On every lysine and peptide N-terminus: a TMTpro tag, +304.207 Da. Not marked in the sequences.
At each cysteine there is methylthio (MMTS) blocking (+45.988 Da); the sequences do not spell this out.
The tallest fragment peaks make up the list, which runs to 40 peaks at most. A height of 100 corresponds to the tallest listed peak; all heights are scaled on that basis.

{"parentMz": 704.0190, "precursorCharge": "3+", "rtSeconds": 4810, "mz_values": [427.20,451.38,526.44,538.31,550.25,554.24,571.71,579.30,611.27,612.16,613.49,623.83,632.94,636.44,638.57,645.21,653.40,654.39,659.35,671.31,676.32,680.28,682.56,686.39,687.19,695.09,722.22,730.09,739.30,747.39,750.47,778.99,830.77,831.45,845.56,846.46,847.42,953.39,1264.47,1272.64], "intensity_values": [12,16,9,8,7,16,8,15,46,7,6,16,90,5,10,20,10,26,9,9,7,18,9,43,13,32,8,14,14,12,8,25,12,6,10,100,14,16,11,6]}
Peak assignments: 554.24 -> y4 | 611.27 -> y5 | 739.30 -> y6 | 953.39 -> y8 | 1264.47 -> y11 | 632.94 -> y11(2+) | 682.56 -> y12(2+) | 747.39 -> b4 | 846.46 -> b5 | 579.30 -> b8(2+) | 1272.64 -> b9 | 686.39 -> b10(2+) | 750.47 -> b11(2+) | 778.99 -> b12(2+) | 722.22 -> y6-17 | 623.83 -> y11-18(2+) | 612.16 -> y5+i | 847.42 -> b5+i
Peptide: VDIDVPDVDVQGPDWH [0.99]
Mods: only the fixed ones
Chemical formula: C88[13C]7H141N21[15N]2O31
Calculated mass: 2109.0339 Da
Precursor mass error: +0.6 ppm
Matched intensity: 63%
Protein match: Neuroblast differentiation-associated protein AHNAK (AHNAK, Q09666)
Measured neutral mass: 2109.035 Da

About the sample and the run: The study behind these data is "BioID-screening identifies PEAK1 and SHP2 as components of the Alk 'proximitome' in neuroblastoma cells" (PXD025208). In terms of species, the sample is from Homo sapiens. Enzymatic digestion was performed using trypsin. Acquired on Orbitrap Fusion Lumos with CID. Fragment m/z values are accurate only to about 0.5.